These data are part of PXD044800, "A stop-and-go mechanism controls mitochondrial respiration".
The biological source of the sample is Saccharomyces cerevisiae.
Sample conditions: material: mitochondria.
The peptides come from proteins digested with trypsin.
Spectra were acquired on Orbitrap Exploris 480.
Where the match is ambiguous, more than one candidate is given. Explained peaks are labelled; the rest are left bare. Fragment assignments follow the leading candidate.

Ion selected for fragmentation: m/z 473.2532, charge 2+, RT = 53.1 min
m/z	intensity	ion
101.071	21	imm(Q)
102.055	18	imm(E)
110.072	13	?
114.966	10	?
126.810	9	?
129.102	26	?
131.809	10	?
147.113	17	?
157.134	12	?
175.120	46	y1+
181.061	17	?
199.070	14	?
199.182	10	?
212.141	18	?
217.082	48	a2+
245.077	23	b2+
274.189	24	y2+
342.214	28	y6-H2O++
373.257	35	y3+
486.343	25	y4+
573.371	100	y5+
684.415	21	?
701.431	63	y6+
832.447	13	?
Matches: {"DEQSIVVR": 0.99}
Chemical formula: C39H68N12O15
Precursor error: -0.9 ppm
Intensity explained: 70%
Protein's organism: Saccharomyces cerevisiae
Residues whose order the peaks leave open: D1-E2